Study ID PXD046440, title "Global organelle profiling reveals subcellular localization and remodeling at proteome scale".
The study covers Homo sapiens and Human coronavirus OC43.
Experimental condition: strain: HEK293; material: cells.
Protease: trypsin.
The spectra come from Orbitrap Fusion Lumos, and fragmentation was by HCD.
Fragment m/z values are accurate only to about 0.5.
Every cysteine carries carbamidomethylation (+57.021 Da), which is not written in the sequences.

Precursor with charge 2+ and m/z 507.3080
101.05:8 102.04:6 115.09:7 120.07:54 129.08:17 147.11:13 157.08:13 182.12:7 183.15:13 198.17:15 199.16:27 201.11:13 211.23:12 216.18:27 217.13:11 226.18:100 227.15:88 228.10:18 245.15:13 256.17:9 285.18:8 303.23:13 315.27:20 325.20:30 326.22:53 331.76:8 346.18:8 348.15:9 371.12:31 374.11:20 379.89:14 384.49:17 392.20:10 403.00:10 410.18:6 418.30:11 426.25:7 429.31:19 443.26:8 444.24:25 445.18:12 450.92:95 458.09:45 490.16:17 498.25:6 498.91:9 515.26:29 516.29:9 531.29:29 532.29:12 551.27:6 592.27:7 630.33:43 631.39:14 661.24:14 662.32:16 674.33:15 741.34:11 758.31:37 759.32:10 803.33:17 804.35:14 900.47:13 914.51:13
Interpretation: VGVQVLDRK
Certainty: 99%
Theoretical neutral mass: 1012.6029 Da | Error: -1.5 ppm | Share of listed intensity explained: 26% | Backbone bonds with an ion: 8 of 8 | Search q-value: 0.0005 | Protein: Protein O-glucosyltransferase 2 (POGLUT2, Q6UW63) | Position in protein: 85-93 | Taxon: Homo sapiens | Neutral mass: 1012.601 Da | Order not fixed by the main ion series: none
Fragment annotation:
mz,ion
129.08,a_2 or y_1-H2O
147.11,y_1
157.08,b_2
256.17,b_3
285.18,y_2-H2O
303.23,y_2
379.89,y_6++
418.30,y_3
429.31,y_7++
458.09,y_8++
498.25,precursor-H2O++
531.29,y_4
532.29,y_4 isotope
630.33,y_5
631.39,y_5 isotope
741.34,y_6-NH3
758.31,y_6
759.32,y_6 isotope
914.51,y_8